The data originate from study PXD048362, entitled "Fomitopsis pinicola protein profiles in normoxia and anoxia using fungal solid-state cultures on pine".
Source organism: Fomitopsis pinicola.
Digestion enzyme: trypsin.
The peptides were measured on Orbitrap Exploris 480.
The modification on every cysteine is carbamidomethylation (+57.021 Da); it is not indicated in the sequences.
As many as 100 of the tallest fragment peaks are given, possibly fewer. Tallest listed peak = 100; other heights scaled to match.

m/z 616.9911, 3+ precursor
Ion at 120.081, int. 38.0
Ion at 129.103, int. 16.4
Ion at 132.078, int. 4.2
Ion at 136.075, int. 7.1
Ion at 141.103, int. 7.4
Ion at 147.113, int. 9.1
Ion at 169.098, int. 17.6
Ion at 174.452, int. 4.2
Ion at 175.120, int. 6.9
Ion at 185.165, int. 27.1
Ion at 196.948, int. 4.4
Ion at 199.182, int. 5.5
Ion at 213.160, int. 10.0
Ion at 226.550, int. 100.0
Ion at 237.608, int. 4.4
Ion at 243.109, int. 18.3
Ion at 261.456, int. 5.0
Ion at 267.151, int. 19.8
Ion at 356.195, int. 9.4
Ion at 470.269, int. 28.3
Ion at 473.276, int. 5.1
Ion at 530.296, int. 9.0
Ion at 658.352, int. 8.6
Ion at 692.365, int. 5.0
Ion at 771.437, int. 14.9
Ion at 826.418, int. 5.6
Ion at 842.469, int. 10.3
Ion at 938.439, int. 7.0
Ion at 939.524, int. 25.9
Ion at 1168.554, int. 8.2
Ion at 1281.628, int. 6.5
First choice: VLNQILTEMDGM[Oxidation]NVKK, likely; else VLNQILTEM[Oxidation]DGMNVKK, long shot
From protein: Valosin-containing protein (DAEQUDRAFT_710498, A0A165QCI0) | Residues: 611-626 | Neutral mass: 1847.951 Da
Peaks accounted for for the first candidate:
129.103: y1-H2O
147.113: y1
185.165: a2
213.160: b2
692.365: y6
938.439: y8
1168.554: y10
1281.628: y11